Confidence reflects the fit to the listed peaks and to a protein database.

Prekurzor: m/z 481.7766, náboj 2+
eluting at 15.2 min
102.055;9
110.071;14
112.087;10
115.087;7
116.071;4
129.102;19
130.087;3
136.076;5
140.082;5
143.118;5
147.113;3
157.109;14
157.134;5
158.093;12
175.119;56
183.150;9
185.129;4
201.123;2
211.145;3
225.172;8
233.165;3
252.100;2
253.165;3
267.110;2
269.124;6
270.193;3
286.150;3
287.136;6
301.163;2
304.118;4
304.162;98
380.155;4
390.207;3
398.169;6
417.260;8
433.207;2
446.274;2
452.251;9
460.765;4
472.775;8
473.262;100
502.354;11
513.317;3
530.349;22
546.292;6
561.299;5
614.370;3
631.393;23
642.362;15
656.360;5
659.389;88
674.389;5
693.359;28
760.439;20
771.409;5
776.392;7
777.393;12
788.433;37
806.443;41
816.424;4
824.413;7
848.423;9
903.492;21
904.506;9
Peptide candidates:
* RIFIEER | near certain, 99%
PTMs: none
Chemical formula: C43H71N13O12
Theoretical neutral mass: 961.5345 Da
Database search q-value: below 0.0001
Protein match: Indolepyruvate oxidoreductase subunit IorA (iorA2, Q6LZB6)
Location: 200-206
Precursor neutral mass: 961.539 Da
Order taken from the database: none
Identified fragments:
| m/z | ion |
|---|---|
| 102.055 | Imm-E |
| 112.087 | Imm-R-NH3 |
| 157.109 | y1-H2O |
| 158.093 | y1-NH3 |
| 175.119 | y1 |
| 253.165 | b2-NH3 |
| 270.193 | b2 |
| 286.150 | y2-H2O |
| 287.136 | y2-NH3 |
| 304.162 | y2 |
| 417.260 | b3 |
| 433.207 | y3 |
| 472.775 | precursor-H2O(2+) |
| 473.262 | precursor-NH3(2+) |
| 502.354 | a4 |
| 513.317 | b4-NH3 |
| 530.349 | b4 |
| 546.292 | y4 |
| 631.393 | a5 |
| 642.362 | b5-NH3 |
| 659.389 | b5 |
| 693.359 | y5 |
| 760.439 | a6 |
| 771.409 | b6-NH3 |
| 788.433 | b6 |
| 806.443 | y6 |
Likely co-fragmented peptide: IKADVELIDNGKK (3+), giving y1 147.113, y4 446.274, y5 561.299, b6 656.360, y6 674.389

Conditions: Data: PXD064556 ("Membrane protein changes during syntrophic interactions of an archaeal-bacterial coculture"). The study's record names Nitratidesulfovibrio vulgaris str. Hildenborough and Methanococcus maripaludis S2. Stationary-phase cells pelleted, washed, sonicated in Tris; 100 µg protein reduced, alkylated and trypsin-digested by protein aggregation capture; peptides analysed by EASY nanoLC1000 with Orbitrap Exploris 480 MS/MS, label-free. Experimental condition: treatment: monoculture; material: whole cells; medium: CCMA medium, anaerobic, 37 °C; time: stationary phase. Proteins were digested with trypsin. Setup: Orbitrap Exploris 480, HCD.